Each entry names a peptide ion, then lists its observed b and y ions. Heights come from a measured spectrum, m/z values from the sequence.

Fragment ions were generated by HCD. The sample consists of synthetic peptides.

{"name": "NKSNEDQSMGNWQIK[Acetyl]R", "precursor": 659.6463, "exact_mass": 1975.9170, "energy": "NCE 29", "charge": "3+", "peak_mz": [175.12, 243.15, 330.18, 344.65, 345.22, 386.73, 408.68, 444.22, 452.19, 458.31, 537.78, 573.26, 586.37, 688.29, 696.29, 772.45, 816.35, 903.38, 943.51, 1034.42, 1074.55, 1091.44, 1161.58, 1205.49], "intensity": [34, 13, 4, 4, 41, 17, 3, 4, 15, 71, 6, 13, 95, 19, 11, 57, 20, 35, 100, 11, 20, 12, 21, 21], "ion": ["y1", "b2", "b3", "b6(2+)", "y2", "y5(2+)", "b7(2+)", "b4", "b8(2+)", "y3", "y8(2+)", "b5", "y4", "b6", "b12(2+)", "y5", "b7", "b8", "y7", "b9", "y8", "b10", "y9", "b11"]}

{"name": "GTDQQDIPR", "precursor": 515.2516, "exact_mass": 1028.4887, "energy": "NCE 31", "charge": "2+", "peak_mz": [159.08, 175.12, 272.17, 274.10, 378.70, 385.26, 402.16, 486.74, 500.28, 530.22, 628.34, 645.25, 756.40, 758.33, 855.38, 871.43], "intensity": [12, 10, 100, 3, 2, 33, 5, 1, 46, 2, 55, 2, 21, 2, 3, 32], "ion": ["b2", "y1", "y2", "b3", "y6(2+)", "y3", "b4", "y8(2+)", "y4", "b5", "y5", "b6", "y6", "b7", "b8", "y7"]}

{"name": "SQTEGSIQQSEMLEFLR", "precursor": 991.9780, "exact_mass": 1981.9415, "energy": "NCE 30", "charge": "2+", "peak_mz": [175.12, 216.10, 288.20, 317.15, 435.27, 503.21, 564.31, 590.24, 677.40, 808.44, 937.48, 1024.51, 1152.57, 1280.63, 1393.71, 1480.75, 1537.77, 1666.81], "intensity": [44, 85, 21, 32, 52, 6, 39, 6, 29, 26, 23, 77, 73, 100, 32, 19, 45, 10], "ion": ["y1", "b2", "y2", "b3", "y3", "b5", "y4", "b6", "y5", "y6", "y7", "y8", "y9", "y10", "y11", "y12", "y13", "y14"]}

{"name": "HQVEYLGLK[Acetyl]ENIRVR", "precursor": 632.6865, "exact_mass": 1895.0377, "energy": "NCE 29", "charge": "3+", "peak_mz": [175.12, 266.12, 274.19, 329.21, 365.19, 478.79, 494.24, 563.84, 620.38, 657.42, 701.91, 766.43, 811.94, 815.97, 827.40, 880.00, 940.49], "intensity": [8, 32, 2, 2, 6, 1, 1, 15, 9, 2, 11, 35, 2, 100, 2, 59, 1], "ion": ["y1", "b2", "y2", "y5(2+)", "b3", "y7(2+)", "b4", "y9(2+)", "y10(2+)", "y5", "y11(2+)", "y12(2+)", "b13(2+)", "y13(2+)", "b7", "y14(2+)", "b8"]}

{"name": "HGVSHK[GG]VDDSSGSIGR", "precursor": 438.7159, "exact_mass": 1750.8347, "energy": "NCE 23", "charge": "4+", "peak_mz": [173.12, 175.12, 195.09, 216.63, 232.14, 245.14, 259.63, 288.66, 294.16, 332.17, 345.22, 363.84, 380.70, 392.85, 421.86, 432.26, 440.87, 469.88, 487.74, 489.28, 518.25, 545.26, 576.31, 588.77, 617.80, 632.29, 660.80, 663.34, 704.32], "intensity": [9, 3, 2, 11, 56, 11, 4, 9, 1, 1, 56, 6, 5, 14, 13, 53, 7, 6, 11, 100, 4, 22, 24, 41, 3, 27, 23, 2, 24], "ion": ["y3(2+)", "y1", "b2", "y4(2+)", "y2", "y5(2+)", "b5(2+)", "y6(2+)", "b3", "y7(2+)", "y3", "b9(3+)", "b6(2+)", "b10(3+)", "b11(3+)", "y4", "b12(3+)", "b13(3+)", "b8(2+)", "y5", "b5", "b9(2+)", "y6", "b10(2+)", "y11(2+)", "b11(2+)", "b12(2+)", "y7", "b13(2+)"]}

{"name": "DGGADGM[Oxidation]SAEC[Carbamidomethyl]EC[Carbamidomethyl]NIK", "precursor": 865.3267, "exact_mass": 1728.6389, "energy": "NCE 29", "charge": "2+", "peak_mz": [147.11, 173.06, 230.08, 260.20, 301.11, 374.24, 416.14, 473.16, 534.27, 620.20, 629.25, 657.76, 663.31, 707.23, 715.27, 750.79, 778.27, 779.30, 807.81, 823.34, 907.31, 952.39, 1023.42, 1110.46, 1196.38, 1257.49, 1314.51, 1429.54], "intensity": [19, 6, 46, 10, 22, 14, 15, 5, 25, 10, 5, 6, 19, 3, 3, 2, 6, 3, 2, 58, 6, 66, 51, 100, 2, 11, 29, 18], "ion": ["y1", "b2", "b3", "y2", "b4", "y3", "b5", "b6", "y4", "b7", "y10(2+)", "y11(2+)", "y5", "b8", "y12(2+)", "y13(2+)", "b9", "y14(2+)", "y15(2+)", "y6", "b10", "y7", "y8", "y9", "b12", "y10", "y11", "y12"]}

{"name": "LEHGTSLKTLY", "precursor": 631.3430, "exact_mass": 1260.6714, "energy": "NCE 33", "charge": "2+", "peak_mz": [182.08, 243.13, 295.17, 380.19, 396.21, 433.74, 437.21, 484.26, 510.28, 524.31, 538.26, 540.81, 574.80, 625.29, 637.39, 724.42, 738.38, 825.47, 866.47, 882.49, 967.52, 1019.55], "intensity": [42, 13, 49, 54, 4, 12, 14, 59, 100, 18, 23, 23, 13, 26, 4, 5, 44, 6, 36, 29, 16, 17], "ion": ["y1", "b2", "y2", "b3", "y3", "b8(2+)", "b4", "b9(2+)", "y9(2+)", "y4", "b5", "b10(2+)", "y10(2+)", "b6", "y5", "y6", "b7", "y7", "b8", "y8", "b9", "y9"]}

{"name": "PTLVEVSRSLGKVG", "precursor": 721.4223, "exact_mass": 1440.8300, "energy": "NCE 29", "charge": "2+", "peak_mz": [175.11, 199.11, 303.20, 312.19, 360.22, 411.26, 540.30, 565.83, 622.37, 634.37, 639.37, 683.91, 803.47, 902.54, 1031.58, 1082.62, 1130.65, 1139.64, 1243.74], "intensity": [6, 17, 7, 30, 14, 17, 15, 7, 16, 88, 10, 100, 20, 11, 44, 18, 24, 12, 18], "ion": ["y2", "b2", "y3", "b3", "y4", "b4", "b5", "y11(2+)", "y12(2+)", "b12(2+)", "b6", "b13(2+)", "y8", "y9", "y10", "b10", "y11", "b11", "y12"]}

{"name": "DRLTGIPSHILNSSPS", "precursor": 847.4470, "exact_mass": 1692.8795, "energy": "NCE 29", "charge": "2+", "peak_mz": [106.05, 203.10, 290.13, 486.27, 489.26, 545.80, 602.35, 604.29, 656.37, 659.37, 702.88, 746.40, 794.93, 840.46, 977.52, 1038.52, 1090.60, 1203.68], "intensity": [6, 86, 15, 11, 94, 71, 40, 14, 100, 71, 38, 45, 9, 15, 29, 32, 33, 18], "ion": ["y1", "y2", "y3", "b4", "b9(2+)", "b10(2+)", "b11(2+)", "y6", "b6", "b12(2+)", "b13(2+)", "b14(2+)", "b15(2+)", "b8", "b9", "y10", "b10", "b11"]}

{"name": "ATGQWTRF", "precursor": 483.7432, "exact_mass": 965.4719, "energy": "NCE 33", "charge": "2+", "peak_mz": [166.09, 173.09, 305.16, 322.19, 358.17, 369.19, 423.24, 609.31, 737.37, 794.39, 895.44], "intensity": [3, 27, 5, 13, 3, 1, 33, 86, 16, 100, 10], "ion": ["y1", "b2", "y4(2+)", "y2", "b4", "y5(2+)", "y3", "y4", "y5", "y6", "y7"]}

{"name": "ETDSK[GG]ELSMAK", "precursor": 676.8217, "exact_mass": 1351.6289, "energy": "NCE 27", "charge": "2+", "peak_mz": [147.11, 218.15, 231.10, 346.12, 349.19, 436.22, 460.75, 504.26, 549.31, 561.78, 612.30, 678.35, 917.42, 920.49, 1007.52, 1122.55, 1135.49, 1206.53], "intensity": [58, 53, 15, 11, 34, 100, 17, 92, 58, 61, 27, 93, 12, 51, 44, 66, 9, 13], "ion": ["y1", "y2", "b2", "b3", "y3", "y4", "y7(2+)", "y8(2+)", "y5", "y9(2+)", "y10(2+)", "y6", "b7", "y7", "y8", "y9", "b9", "b10"]}